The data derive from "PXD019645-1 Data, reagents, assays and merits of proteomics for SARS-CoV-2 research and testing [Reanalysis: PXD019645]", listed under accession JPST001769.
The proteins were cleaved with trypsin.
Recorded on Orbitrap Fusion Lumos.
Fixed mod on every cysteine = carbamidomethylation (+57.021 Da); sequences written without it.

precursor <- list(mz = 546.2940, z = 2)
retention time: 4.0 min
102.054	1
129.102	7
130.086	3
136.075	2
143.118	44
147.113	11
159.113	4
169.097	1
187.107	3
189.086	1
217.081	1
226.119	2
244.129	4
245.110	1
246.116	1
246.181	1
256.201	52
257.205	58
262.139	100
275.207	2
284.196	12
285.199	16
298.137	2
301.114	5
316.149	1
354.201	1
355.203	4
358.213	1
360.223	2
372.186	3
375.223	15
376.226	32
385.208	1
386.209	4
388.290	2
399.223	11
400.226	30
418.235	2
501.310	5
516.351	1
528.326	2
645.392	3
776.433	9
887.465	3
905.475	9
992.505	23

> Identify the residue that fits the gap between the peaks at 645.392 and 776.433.
The gap comes to 131.041. The residue that fits is methionine (M), residue mass 131.040.

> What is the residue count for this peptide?
Residue count: 9.

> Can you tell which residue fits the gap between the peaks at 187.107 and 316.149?
With a residue mass of 129.043, glutamate (E) matches the gap of 129.042.

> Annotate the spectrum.
y(1) +K = 147.113; y(2) +K = 275.207; y(3) +L = 388.290; y(4) +Q = 516.351; y(5) +E = 645.392; y(6) +M = 776.433; y(7) +E = 905.475; y(8) +S = 992.505; b(2) +VS = 187.107; b(3) +E = 316.149; y(1)-H2O = 129.102; y(1)-NH3 = 130.086; y(7)-H2O = 887.465; b(2)-H2O = 169.097; b(3)-H2O = 298.137; a(2) = 159.113; imm E = 102.054

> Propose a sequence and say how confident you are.
VSEMEQLKK
P(correct): 99%
Alternative assignments: none

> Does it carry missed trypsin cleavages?
1, C-terminal to K8.

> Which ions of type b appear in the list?
b2 and b3.